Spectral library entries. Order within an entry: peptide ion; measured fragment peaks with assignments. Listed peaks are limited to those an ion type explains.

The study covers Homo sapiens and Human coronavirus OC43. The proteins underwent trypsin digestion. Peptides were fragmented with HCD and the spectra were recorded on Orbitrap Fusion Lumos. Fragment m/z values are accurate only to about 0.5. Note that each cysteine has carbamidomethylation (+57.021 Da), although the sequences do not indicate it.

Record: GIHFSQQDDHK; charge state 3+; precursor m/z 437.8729
120.1  22 (immonium F)
129.1  46 (y1-18)
143.1  100 (a2)
147.1  60 (y1)
171.1  21 (b2)
257.6  36 (y6^3 or y4^2)
284.1  37 (y2)
308.2  33 (b3)
399.2  20 (y3)
429.1  84 (y7^2)
455.2  11 (b4)
514.2  25 (y4)
542.2  9 (b5)
642.2  10 (y5)
Confidence: almost certain

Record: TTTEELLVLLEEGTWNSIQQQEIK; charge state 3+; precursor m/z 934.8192
159.1  99 (immonium W)
242.1  31 (y2-18)
260.1  31 (y2)
276.1  33 (a3)
389.2  59 (y3)
517.3  54 (y4)
562.2  34 (b5)
645.3  68 (y5)
773.3  96 (y6)
886.4  52 (y7)
973.5  63 (y8)
1000.5  33 (b9)
1087.5  100 (y9)
1088.6  63 (y9 isotope)
1273.6  40 (y10)
1274.7  35 (y10 isotope)
1431.6  30 (y12)
Confidence: almost certain

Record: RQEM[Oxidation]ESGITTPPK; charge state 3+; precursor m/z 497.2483
129.1  11 (a1 or y1-18)
143.1  7 (b2^2)
171.0  6 (y3^2)
244.2  15 (y2)
281.2  10 (b4^2)
285.2  33 (b2)
323.2  6 (y3-18)
341.2  100 (y3)
357.2  6 (y7^2)
389.2  7 (b6^2)
414.3  22 (b3)
415.2  7 (b3 isotope)
442.3  15 (y4)
543.3  29 (y5)
561.2  22 (b4)
562.2  9 (b4 isotope)
656.4  12 (y6)
690.1  15 (b5)
691.1  6 (b5 isotope)
713.4  31 (y7)
800.3  9 (y8)
801.4  6 (y8 isotope)
817.2  6 (b7-17)
834.3  30 (b7)
835.3  15 (b7 isotope)
Confidence: almost certain

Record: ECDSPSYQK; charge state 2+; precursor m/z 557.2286
129.0  50 (y1-18)
136.1  5 (immonium Y)
147.1  25 (y1)
257.1  8 (y2-18)
258.2  17 (y2-17)
272.1  37 (b2-18)
275.2  19 (y2)
290.2  11 (b2)
311.6  9 (y5^2)
387.1  18 (b3-18)
388.0  4 (b3-18 isotope)
438.2  17 (y3)
439.2  3 (y3 isotope)
474.1  13 (b4-18)
507.2  5 (y4-18)
525.2  16 (y4)
605.3  10 (y5-17)
622.3  100 (y5)
623.3  17 (y5 isotope)
691.3  5 (y6-18)
709.3  39 (y6)
710.1  7 (y6 isotope)
824.3  57 (y7)
825.4  12 (y7 isotope)
Confidence: almost certain